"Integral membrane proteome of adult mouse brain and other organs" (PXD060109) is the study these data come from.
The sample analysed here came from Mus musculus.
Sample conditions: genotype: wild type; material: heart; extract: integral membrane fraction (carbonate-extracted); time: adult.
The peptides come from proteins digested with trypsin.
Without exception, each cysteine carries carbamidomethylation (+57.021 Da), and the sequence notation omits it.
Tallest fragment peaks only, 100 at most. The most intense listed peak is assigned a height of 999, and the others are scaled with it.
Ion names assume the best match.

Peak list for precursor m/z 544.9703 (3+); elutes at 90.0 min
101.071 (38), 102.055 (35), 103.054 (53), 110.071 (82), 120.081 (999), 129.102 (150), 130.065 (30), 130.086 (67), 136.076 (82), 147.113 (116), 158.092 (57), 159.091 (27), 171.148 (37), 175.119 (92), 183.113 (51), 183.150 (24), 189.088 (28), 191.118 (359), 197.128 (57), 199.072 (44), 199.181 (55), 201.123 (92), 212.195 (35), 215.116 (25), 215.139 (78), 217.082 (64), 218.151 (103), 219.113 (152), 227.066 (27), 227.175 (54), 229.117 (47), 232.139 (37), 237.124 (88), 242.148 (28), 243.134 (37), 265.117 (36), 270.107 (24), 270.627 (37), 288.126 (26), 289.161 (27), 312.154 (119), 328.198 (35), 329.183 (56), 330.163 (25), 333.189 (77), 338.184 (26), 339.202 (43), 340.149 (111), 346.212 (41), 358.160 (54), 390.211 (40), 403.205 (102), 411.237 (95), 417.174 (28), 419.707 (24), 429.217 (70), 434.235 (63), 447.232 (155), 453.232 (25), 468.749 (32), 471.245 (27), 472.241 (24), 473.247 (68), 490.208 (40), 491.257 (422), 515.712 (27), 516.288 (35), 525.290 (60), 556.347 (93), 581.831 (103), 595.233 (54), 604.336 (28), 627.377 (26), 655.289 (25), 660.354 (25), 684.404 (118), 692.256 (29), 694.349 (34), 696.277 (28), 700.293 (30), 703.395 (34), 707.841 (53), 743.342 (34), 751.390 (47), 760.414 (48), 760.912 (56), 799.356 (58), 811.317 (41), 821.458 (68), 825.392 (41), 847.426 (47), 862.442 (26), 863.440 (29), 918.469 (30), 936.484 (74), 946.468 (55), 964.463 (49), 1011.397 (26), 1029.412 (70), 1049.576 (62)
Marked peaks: 147.113 = y1 +K, 218.151 = y2 +A, 346.212 = y3 +Q, 556.347 = y5 +PI, 627.377 = y6 +A, 684.404 = y7 +G, 821.458 = y8 +H, 411.237 = y8++, 936.484 = y9 +D, 468.749 = y9++, 1049.576 = y10 +L, 525.290 = y10++, 581.831 = y11++ +L, 760.414 = y14++ +S[+27.9949]EI, 229.117 = b2 +IS[+27.9949], 358.160 = b3 +E, 471.245 = b4 +I, 129.102 = y1-H2O, 130.086 = y1-NH3, 328.198 = y3-H2O, 329.183 = y3-NH3, 918.469 = y9-H2O, 516.288 = y10-H2O++, 751.390 = y14-H2O++, 340.149 = b3-H2O, 453.232 = b4-H2O, 201.123 = a2, 330.163 = a3, 339.202 = PIQ internal, 101.071 = Q immonium, 102.055 = E immonium, 110.071 = H immonium, 760.912 = y14++ iso1
Shortlist:
1) IS[+27.9949]EILLDHGAPIQAK, 75%
2) [+27.9949]-ISEILLDHGAPIQAK, 10%
These differ only in where the modification sits.
Protein: Ankyrin-1 (Ank1, Q02357); Location: 283-297; Neutral mass: 1631.889 Da